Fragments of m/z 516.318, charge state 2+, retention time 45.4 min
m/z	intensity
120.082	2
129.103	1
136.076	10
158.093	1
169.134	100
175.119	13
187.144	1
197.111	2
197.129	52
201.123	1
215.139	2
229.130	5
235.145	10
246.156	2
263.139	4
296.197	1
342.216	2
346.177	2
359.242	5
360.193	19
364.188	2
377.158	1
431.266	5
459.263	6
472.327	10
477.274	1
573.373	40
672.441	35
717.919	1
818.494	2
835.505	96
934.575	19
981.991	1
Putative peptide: PVYVTLIAR
How sure: 0.99
Chemical formula: C49H82N12O12 | Calculated monoisotopic mass: 1030.6175 Da | Explained intensity: 97% | Taxon: Homo sapiens | Observed mass: 1030.621 Da | Stretches of unproven order: none
Annotation: 175.12 = y1, 246.16 = y2, 359.24 = y3, 472.33 = y4, 573.37 = y5, 672.44 = y6, 835.51 = y7, 934.58 = y8, 197.13 = b2, 360.19 = b3, 459.26 = b4, 158.09 = y1-NH3, 229.13 = y2-NH3, 342.22 = y3-NH3, 169.13 = a2, 431.27 = a4, 187.14 = int TL-CO, 201.12 = int VT, 215.14 = int TL, 235.15 = int VY-CO, 263.14 = int VY, 346.18 = int YVT-H2O, 364.19 = int YVT, 477.27 = int YVTL, 136.08 = immonium Y

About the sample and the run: The sample was sourced from Homo sapiens. Proteolysis: trypsin. Note that fragmentation was by HCD.